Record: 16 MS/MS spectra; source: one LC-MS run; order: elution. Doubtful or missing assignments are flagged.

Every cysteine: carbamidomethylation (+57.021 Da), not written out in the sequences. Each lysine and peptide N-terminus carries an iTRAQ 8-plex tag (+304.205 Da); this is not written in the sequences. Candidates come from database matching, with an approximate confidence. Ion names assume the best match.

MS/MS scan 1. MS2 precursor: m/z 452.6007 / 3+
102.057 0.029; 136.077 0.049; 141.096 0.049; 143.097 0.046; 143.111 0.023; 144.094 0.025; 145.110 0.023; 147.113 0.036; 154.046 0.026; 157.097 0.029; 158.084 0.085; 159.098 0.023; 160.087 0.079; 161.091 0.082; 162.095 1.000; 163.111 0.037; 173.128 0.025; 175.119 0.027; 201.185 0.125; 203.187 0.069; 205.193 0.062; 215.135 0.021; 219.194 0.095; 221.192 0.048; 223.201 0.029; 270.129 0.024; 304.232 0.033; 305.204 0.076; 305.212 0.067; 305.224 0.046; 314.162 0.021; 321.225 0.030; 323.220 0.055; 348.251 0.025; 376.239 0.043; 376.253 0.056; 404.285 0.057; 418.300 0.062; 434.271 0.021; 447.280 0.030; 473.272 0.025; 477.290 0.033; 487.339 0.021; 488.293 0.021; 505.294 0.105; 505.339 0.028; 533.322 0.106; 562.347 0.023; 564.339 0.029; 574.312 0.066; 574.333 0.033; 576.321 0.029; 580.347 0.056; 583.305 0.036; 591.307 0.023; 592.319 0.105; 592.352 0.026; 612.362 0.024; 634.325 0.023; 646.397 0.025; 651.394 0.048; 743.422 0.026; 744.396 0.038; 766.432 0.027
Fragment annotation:
y3 651.39
b1 376.25
b2 505.29
b3 592.32
y2-18 562.35
b3-18 574.31
a1 348.25
a2 477.29
a3 564.34
tag ion 305.21
Possible sequences: {"AESLAEK": 0.25, "something else": 0.75}

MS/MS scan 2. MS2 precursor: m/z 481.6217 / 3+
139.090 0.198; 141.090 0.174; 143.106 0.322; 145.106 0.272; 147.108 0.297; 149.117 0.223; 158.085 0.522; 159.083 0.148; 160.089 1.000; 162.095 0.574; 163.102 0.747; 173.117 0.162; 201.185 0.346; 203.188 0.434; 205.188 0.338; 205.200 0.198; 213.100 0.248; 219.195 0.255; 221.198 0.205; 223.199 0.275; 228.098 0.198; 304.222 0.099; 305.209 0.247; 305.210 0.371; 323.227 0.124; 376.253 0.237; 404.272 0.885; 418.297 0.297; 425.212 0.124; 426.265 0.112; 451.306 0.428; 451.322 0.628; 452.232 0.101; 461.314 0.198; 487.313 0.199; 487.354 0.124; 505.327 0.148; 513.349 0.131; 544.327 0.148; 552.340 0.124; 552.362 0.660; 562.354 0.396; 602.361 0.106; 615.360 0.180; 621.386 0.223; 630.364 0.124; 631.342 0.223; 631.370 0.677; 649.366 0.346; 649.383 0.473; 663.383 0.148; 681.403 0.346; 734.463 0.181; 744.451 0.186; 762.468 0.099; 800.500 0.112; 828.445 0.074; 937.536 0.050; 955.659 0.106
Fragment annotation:
y1 451.32
y2 552.36
y3 681.40
b2 505.33
b3 562.35
b4 649.38
b5 762.47
b2-18 487.31
b4-18 631.37
b5-18 744.45
a4 621.39
Possible sequences: {"VTGSLETK": 0.90}
PTMs: only the fixed ones | Chemical formula: C49[13C]14H111N15[15N]2O20

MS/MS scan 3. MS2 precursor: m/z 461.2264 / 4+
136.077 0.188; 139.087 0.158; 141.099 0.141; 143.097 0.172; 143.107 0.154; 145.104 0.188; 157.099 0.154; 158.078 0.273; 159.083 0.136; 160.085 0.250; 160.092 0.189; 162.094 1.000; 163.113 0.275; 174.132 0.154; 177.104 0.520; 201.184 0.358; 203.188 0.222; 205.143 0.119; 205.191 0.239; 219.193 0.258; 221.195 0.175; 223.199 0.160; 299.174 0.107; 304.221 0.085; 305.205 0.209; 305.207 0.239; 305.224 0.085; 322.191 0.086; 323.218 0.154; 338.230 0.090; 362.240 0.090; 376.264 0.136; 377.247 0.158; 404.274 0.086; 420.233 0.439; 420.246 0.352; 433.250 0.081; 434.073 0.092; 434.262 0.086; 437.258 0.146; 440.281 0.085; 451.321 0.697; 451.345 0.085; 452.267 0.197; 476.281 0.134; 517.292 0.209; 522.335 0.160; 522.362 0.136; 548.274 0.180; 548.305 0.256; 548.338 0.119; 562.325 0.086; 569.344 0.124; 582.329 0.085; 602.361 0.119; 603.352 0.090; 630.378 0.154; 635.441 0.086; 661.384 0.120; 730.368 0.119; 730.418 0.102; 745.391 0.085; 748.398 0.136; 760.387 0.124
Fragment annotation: no assignments
Possible sequences: none found

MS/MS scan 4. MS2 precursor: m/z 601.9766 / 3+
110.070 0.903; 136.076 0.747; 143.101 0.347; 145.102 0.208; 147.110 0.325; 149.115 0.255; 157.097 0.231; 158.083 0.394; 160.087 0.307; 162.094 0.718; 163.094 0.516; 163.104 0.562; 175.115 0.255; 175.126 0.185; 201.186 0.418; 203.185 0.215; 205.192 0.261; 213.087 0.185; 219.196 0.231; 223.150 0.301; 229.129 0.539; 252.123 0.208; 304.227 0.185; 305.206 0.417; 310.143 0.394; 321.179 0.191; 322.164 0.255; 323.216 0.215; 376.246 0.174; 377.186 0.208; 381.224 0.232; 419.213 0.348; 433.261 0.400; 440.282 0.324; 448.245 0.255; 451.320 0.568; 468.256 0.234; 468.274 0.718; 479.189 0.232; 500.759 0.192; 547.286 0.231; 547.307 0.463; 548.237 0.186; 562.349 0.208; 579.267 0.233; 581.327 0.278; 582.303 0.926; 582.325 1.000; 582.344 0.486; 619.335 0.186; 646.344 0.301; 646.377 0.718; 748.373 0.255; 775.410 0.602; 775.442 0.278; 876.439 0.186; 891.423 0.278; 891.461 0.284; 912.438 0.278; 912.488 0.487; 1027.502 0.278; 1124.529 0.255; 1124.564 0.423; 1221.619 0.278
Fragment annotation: no assignments
Possible sequences: unknown

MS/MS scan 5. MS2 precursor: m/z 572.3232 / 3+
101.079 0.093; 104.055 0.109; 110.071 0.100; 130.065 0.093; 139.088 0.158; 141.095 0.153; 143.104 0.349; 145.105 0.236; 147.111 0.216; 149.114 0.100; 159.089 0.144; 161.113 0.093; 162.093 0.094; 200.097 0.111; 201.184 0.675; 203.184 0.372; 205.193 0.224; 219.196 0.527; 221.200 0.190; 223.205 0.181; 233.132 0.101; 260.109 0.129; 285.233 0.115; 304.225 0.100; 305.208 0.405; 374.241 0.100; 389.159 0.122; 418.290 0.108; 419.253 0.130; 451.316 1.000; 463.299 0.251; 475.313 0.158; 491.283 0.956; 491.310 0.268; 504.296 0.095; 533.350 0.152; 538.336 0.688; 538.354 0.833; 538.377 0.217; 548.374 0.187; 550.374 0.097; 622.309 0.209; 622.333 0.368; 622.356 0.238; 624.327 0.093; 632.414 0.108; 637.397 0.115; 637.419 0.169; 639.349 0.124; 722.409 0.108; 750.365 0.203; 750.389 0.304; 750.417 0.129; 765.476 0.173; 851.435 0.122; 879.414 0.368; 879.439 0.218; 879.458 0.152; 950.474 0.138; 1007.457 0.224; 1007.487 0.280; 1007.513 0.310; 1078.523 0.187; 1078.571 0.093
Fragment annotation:
y1 451.32
y2 538.35
y3 637.42
y5 765.48
b1 491.28
b2 622.33
b3 750.39
b4 879.44
b5 950.47
b6 1007.49
b7 1078.52
y5-18^2+ 374.24
a1 463.30
a3 722.41
a4 851.44
immonium M 104.06
immonium W 159.09
Possible sequences: {"WMQEAGAVSK": 0.90}
PTMs: only the fixed ones | Chemical formula: C62[13C]14H123N19[15N]2O21S

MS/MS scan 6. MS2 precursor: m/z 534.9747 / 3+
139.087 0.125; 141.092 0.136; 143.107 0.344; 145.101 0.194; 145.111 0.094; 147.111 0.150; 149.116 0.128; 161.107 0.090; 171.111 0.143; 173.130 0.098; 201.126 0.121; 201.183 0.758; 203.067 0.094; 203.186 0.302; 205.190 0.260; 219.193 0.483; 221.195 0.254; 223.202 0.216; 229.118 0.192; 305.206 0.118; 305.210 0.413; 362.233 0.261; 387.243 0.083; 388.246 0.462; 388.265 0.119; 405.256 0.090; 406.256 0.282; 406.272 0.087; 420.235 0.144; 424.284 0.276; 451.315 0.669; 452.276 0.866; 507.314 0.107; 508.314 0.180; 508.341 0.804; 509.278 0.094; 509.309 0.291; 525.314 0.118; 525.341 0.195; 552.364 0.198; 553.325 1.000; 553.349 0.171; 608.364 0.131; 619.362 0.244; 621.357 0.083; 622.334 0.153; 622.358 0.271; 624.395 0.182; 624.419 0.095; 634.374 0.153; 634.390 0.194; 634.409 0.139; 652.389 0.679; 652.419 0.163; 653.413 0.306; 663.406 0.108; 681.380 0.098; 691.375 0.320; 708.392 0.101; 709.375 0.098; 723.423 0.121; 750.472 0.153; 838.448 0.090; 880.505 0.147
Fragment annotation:
y1 451.32
y2 508.34
y4 723.42
y5 838.45
b1 452.28
b2 553.33
b3 652.39
b5 880.51
y3-17 619.36
b3-18 634.39
a1 424.28
a3 624.40
tag ion 305.21
Possible sequences: {"FTVLDSQGK": 0.90}
PTMs: only the fixed ones | Chemical formula: C58[13C]14H119N17[15N]2O21

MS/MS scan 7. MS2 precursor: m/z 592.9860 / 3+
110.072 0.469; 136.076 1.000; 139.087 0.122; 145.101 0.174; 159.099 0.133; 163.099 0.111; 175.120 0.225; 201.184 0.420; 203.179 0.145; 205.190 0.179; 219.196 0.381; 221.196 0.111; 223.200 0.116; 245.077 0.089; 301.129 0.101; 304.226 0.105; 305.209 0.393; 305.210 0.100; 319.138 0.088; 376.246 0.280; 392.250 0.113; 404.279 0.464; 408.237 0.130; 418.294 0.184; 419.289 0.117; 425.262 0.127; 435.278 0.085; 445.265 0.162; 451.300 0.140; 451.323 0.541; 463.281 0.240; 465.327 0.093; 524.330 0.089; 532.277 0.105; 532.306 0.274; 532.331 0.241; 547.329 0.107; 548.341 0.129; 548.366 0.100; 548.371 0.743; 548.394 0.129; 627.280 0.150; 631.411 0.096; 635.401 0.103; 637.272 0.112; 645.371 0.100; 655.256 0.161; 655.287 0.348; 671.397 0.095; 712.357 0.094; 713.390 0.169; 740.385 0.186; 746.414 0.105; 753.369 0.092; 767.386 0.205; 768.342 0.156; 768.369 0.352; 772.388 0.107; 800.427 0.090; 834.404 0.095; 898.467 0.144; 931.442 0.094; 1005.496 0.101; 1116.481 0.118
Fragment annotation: no assignments
Possible sequences: unassigned

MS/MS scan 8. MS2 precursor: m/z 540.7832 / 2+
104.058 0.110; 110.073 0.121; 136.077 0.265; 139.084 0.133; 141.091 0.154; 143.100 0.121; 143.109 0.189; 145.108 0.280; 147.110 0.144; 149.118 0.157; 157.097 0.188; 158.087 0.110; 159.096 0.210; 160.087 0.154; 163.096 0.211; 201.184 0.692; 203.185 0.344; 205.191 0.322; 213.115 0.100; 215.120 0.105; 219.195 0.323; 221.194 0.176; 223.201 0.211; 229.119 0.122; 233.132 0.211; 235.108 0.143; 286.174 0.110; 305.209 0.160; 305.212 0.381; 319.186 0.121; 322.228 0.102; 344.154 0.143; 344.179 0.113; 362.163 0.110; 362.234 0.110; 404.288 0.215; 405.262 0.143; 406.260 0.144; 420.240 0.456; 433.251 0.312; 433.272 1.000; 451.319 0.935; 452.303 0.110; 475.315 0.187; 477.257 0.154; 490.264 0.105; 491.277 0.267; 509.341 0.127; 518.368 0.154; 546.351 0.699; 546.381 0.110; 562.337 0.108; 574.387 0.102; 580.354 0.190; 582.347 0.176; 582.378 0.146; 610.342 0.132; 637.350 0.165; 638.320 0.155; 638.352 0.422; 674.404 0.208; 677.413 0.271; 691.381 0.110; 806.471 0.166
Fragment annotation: no assignments
Possible sequences: none found

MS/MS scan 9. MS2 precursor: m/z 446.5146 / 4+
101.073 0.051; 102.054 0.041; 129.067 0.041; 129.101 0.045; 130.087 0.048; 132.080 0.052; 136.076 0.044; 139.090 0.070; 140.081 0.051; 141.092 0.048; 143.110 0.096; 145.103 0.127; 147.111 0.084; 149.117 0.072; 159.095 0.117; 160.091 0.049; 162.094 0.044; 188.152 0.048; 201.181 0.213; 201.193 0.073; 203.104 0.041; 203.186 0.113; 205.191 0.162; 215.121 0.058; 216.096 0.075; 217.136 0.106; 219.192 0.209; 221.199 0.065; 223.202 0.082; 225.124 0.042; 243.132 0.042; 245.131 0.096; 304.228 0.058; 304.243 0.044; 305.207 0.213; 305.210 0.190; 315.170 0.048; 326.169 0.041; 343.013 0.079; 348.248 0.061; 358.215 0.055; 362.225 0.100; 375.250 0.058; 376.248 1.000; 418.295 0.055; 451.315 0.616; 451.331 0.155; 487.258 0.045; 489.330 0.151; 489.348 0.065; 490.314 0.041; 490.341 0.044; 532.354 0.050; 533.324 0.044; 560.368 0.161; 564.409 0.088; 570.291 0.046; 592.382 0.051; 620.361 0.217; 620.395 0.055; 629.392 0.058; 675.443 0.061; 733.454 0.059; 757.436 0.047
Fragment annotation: no assignments
Possible sequences: unassigned

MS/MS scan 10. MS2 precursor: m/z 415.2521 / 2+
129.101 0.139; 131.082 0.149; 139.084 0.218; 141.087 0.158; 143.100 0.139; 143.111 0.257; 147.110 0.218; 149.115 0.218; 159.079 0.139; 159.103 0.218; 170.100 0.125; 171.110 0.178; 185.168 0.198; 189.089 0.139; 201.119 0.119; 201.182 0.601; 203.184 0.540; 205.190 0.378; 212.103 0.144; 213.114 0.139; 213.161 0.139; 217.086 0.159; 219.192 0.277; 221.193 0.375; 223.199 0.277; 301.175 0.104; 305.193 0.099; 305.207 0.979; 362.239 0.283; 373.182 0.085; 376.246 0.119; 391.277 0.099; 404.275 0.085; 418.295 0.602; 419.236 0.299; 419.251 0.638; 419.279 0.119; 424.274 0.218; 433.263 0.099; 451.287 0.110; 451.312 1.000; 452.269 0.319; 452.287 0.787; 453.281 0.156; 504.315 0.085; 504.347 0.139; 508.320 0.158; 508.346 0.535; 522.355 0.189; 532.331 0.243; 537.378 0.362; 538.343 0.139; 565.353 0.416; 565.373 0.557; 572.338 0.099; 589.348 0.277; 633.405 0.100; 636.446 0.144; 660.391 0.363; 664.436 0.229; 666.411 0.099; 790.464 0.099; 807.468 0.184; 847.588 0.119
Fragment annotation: no assignments
Possible sequences: no confident match

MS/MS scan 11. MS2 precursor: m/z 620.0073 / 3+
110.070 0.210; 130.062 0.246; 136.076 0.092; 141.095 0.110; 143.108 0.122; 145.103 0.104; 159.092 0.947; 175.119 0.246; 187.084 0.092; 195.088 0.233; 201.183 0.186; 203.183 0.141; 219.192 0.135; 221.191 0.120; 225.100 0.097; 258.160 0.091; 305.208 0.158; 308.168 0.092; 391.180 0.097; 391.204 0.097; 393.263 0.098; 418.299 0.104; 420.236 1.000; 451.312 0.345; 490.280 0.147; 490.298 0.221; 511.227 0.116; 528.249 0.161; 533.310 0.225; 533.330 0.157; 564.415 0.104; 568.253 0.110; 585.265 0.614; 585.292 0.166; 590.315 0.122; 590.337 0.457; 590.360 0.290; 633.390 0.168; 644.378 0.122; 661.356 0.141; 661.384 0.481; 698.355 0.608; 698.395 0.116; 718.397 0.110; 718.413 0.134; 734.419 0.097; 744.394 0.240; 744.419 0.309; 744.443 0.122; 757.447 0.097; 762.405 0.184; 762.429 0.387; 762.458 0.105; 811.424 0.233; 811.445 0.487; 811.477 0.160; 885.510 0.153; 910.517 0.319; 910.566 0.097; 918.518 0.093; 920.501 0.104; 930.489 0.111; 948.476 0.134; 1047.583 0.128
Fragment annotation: no assignments
Possible sequences: unknown

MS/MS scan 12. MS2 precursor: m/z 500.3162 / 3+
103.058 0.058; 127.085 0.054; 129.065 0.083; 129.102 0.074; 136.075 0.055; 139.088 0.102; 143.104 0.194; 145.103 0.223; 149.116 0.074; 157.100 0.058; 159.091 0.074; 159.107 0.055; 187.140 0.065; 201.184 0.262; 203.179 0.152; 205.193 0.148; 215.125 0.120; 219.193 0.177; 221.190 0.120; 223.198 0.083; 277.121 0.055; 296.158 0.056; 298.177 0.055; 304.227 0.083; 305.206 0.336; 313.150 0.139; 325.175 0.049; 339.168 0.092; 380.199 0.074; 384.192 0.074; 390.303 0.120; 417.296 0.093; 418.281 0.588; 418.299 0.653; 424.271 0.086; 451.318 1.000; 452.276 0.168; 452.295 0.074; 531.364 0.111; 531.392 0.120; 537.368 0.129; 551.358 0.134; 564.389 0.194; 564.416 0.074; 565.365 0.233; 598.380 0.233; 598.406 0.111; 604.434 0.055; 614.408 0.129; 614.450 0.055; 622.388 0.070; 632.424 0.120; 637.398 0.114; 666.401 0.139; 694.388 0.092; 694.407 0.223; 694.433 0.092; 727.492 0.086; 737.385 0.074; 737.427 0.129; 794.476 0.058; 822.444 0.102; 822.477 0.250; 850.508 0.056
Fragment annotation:
y1 451.32
b1 418.30
b2 565.37
b3 694.41
a1 390.30
a2 537.37
Possible sequences: {"LFEQILK": 0.65, "something else": 0.35}

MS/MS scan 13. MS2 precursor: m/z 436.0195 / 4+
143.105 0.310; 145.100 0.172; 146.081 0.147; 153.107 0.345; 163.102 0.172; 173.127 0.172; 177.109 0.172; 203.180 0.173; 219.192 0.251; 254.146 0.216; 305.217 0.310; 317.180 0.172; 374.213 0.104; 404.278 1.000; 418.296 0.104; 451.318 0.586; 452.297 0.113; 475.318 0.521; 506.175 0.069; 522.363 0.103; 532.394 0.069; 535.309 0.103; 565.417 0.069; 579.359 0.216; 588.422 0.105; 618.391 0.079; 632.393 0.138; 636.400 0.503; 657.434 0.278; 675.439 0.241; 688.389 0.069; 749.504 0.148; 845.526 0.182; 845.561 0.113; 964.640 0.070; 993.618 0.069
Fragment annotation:
y1 451.32
y2 522.36
y4 636.40
b1 404.28
b2 475.32
b4 675.44
b6 845.53
y4-18 618.39
b4-18 657.43
Possible sequences: {"VAISLGFLGGAK": 0.90}
PTMs: only the fixed ones | Chemical formula: C67[13C]14H137N19[15N]2O20

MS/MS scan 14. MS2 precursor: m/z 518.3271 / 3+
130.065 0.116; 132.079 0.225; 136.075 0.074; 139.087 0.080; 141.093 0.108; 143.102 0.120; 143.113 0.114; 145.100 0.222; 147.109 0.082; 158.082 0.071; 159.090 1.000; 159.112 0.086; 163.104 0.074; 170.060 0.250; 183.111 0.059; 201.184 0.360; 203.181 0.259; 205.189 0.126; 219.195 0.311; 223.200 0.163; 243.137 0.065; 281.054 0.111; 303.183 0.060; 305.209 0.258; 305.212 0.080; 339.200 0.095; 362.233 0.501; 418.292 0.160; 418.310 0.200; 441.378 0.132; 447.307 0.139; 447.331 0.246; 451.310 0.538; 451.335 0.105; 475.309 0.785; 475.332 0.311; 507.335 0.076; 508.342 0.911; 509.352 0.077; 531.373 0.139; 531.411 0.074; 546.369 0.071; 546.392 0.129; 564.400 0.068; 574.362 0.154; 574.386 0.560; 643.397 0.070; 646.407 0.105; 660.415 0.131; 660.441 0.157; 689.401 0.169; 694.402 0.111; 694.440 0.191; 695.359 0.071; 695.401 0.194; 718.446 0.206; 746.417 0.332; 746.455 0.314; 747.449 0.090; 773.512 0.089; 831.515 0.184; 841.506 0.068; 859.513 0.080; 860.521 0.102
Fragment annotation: no assignments
Possible sequences: no confident match

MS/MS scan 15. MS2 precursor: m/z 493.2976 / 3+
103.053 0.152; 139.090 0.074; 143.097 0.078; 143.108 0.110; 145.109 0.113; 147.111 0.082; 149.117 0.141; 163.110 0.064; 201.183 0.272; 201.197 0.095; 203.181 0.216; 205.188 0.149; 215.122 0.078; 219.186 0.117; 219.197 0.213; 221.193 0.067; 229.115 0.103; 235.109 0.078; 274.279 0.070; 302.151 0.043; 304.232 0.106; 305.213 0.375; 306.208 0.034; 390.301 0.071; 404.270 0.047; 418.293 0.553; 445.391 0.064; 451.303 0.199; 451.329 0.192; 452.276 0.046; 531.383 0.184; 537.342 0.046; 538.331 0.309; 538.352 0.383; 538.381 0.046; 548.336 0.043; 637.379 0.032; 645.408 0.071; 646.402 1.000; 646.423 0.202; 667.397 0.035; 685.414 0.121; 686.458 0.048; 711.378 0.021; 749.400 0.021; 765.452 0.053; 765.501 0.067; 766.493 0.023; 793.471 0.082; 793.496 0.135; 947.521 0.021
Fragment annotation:
y2 538.35
y3 685.41
y5 947.52
b1 418.29
b2 531.38
b3 646.40
b4 793.47
y3-18 667.40
a1 390.30
tag ion 305.21
Possible sequences: {"LLDFFSK": 0.65, "something else": 0.35}

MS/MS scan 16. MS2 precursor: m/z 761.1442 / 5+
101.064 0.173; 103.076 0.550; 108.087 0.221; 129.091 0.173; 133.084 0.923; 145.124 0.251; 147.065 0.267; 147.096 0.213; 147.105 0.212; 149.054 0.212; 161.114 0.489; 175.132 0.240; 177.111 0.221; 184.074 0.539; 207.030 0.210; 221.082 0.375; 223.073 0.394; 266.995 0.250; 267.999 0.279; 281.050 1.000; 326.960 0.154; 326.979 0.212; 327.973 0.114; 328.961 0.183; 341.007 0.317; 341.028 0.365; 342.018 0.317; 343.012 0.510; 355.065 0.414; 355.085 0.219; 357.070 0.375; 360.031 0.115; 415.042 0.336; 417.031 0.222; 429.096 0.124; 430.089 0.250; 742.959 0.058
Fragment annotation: no assignments
Possible sequences: no peptide assigned

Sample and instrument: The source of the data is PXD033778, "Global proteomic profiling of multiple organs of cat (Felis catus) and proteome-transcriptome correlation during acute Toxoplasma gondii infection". The specimen is from Felis catus. Recorded for this sample: time: 7 days post-infection. Protease used: trypsin. Instrument used: TripleTOF 5600.